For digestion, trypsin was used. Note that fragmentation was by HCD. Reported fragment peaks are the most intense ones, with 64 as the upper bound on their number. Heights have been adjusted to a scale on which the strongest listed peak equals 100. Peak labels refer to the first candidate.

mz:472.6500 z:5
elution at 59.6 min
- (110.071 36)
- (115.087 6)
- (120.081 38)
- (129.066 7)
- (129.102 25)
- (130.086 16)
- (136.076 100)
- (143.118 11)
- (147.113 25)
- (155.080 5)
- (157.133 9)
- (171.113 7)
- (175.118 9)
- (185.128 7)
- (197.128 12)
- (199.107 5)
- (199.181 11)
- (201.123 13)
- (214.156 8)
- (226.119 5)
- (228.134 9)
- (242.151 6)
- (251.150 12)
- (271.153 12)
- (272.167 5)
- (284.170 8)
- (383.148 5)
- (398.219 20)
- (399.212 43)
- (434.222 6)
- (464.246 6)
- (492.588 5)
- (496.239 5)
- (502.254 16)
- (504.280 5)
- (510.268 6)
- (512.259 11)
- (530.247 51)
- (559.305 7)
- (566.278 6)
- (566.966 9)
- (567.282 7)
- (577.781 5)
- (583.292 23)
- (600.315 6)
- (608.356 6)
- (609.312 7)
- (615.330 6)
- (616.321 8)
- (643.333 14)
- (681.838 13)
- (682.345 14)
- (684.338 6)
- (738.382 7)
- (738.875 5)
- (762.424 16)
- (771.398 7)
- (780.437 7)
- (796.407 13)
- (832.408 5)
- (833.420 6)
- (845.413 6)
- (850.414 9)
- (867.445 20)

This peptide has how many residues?
20 residues.

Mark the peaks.
m/z 147.11: y1 +K
m/z 284.17: y2 +H
m/z 398.22: y3 +N
m/z 512.26: y4 +N
m/z 583.29: y5 +A
m/z 796.41: y7 +NV
m/z 867.45: y8 +A
m/z 434.22: y8(2+)
m/z 559.31: y10(2+) +HL
m/z 616.32: y11(2+) +N
m/z 681.84: y12(2+) +M
m/z 738.38: y13(2+) +L
m/z 492.59: y13(3+)
m/z 271.15: b2 +NR
m/z 399.21: b3 +Q
m/z 530.25: b4 +M
m/z 643.33: b5 +L
m/z 771.40: b6 +Q
m/z 129.10: y1-H2O
m/z 130.09: y1-NH3
m/z 566.28: y5-NH3
m/z 850.41: y8-NH3
m/z 502.25: a4
m/z 143.12: int VA-CO
m/z 157.13: int LA-CO
m/z 171.11: int VA
m/z 185.13: int LA
m/z 214.16: int LQ-CO
m/z 242.15: int LQ
m/z 251.15: int HL
m/z 383.15: int MNH
m/z 110.07: immonium H
m/z 682.35: y12(2+) 13C

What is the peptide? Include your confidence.
NRQMLQLLMNHLANVANNHK (99%)